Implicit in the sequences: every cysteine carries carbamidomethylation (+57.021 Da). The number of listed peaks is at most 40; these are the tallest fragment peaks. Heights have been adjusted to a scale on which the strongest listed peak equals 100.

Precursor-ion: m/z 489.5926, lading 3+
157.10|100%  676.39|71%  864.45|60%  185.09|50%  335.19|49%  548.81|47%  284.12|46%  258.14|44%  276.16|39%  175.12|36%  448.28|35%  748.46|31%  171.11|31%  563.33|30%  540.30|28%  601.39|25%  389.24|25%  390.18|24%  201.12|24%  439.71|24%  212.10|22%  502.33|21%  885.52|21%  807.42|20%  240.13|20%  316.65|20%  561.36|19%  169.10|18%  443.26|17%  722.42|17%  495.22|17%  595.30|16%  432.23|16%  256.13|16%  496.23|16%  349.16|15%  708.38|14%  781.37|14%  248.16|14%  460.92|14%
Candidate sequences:
1. SPADPNHFVILEK [near certain]
Error: -0.4 ppm
Share of listed intensity explained: 50%
Cleavages seen: 9 of 12
Taxon: Cupriavidus metallidurans
Precursor neutral mass: 1465.756 Da
Explained peaks: {"157.10": "a(2)", "185.09": "b(2)", "256.13": "b(3)", "258.14": "y(2)-H2O", "276.16": "y(2)", "284.12": "int PAD", "349.16": "int PNH", "389.24": "y(3)", "443.26": "y(7)++", "495.22": "int PADPN", "496.23": "int PNHF", "502.33": "y(4)", "540.30": "y(9)-NH3++", "548.81": "y(9)++", "595.30": "int PNHFV", "601.39": "y(5)", "708.38": "int PNHFVI", "748.46": "y(6)", "885.52": "y(7)"}

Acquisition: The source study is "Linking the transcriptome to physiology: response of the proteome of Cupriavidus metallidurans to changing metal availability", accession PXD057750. The origin of the sample is Cupriavidus metallidurans CH34. Experimental condition: medium: Tris-buffered mineral salt medium with sodium gluconate. Proteolysis was carried out with trypsin. Fragmentation by HCD; spectra measured on Orbitrap Exploris 480.